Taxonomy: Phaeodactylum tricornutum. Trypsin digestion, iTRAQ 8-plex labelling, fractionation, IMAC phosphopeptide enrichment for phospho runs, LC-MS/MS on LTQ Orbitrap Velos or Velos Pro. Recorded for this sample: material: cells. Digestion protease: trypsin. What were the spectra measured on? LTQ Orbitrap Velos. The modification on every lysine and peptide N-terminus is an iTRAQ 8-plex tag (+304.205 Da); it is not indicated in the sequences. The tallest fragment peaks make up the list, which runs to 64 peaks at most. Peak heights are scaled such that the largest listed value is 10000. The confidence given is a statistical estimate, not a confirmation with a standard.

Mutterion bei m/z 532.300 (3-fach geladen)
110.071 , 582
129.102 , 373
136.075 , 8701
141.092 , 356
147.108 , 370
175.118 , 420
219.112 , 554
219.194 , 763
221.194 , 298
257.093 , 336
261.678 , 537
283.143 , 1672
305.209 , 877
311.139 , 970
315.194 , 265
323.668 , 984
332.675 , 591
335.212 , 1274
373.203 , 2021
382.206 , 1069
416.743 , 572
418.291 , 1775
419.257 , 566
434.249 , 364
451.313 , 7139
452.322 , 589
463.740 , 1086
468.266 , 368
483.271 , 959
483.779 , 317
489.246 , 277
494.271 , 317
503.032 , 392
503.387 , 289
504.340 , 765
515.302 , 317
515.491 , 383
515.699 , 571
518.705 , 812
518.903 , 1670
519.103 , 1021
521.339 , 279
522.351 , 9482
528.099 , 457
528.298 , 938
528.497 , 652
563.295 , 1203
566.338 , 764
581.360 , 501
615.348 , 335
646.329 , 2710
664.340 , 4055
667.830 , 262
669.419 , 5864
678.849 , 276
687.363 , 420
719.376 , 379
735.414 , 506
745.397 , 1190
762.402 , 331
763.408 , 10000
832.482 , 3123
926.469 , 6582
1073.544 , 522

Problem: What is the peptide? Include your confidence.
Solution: EQ[+0.9840]TVYFAK - 99%

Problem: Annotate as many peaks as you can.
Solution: 136.075: immonium Y; 219.112: int FA; 261.678: y2(2+); 283.143: int YF-CO; 305.209: tag ion; 311.139: int YF; 335.212: y3(2+); 416.743: y4(2+); 434.249: b1; 451.313: y1; 504.340: y2-H2O; 522.351: y2; 563.295: b2; 646.329: b3-H2O; 664.340: b3; 669.419: y3; 735.414: a4; 745.397: b4-H2O; 763.408: b4; 832.482: y4; 926.469: b5; 1073.544: b6

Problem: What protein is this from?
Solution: Mitochondrial processing peptidase (PTTT1_LOCUS9758, A0A8J9S0U3), residues 111 to 118.

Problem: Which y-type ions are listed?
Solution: y1, y2, y3 and y4.